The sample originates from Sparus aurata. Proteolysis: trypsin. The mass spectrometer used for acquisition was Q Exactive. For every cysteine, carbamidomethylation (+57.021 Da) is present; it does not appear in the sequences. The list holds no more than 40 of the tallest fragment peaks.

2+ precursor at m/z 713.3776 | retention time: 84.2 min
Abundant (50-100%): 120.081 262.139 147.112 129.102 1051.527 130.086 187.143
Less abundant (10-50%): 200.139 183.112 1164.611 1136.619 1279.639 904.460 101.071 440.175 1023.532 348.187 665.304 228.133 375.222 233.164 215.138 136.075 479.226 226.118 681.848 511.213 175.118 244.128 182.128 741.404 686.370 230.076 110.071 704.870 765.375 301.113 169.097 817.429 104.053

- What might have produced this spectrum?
  * TLNNRFASFIDK (0.99)

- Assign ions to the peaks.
  120.081 -> imm. F; 129.102 -> y1-H2O; 130.086 -> y1-NH3; 147.112 -> y1; 187.143 -> a2; 200.139 -> internal-LN-CO; 215.138 -> b2; 228.133 -> internal-LN; 244.128 -> y2-H2O; 262.139 -> y2; 375.222 -> y3; 817.429 -> b7; 904.460 -> b8; 1023.532 -> a9; 1051.527 -> b9; 1136.619 -> a10; 1164.611 -> b10; 1279.639 -> b11